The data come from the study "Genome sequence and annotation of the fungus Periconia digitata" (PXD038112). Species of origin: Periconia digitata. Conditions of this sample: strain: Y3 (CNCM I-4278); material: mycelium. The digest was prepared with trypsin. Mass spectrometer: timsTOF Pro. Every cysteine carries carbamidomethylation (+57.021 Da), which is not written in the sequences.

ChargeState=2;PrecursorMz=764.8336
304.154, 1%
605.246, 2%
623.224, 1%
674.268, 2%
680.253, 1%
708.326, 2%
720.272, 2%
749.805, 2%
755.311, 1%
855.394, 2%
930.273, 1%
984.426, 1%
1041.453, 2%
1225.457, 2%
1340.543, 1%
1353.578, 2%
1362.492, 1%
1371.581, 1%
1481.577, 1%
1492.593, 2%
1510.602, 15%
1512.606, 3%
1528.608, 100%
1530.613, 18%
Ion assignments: y6 708.326, y7 +F 855.394, y8 +E 984.426, y9 +G 1041.453, b7 674.268
Peptide call: ASTNNGEFFDGVDR
Match confidence: 0.90
Monoisotopic mass: 1527.6590 Da | Bonds covered: 4 of 13 | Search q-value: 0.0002 | From protein: Catalase-peroxidase (katG, A0A9W4U6S2) | Species: Periconia digitata | Residues the ladder does not order: A1-N5, F9-R14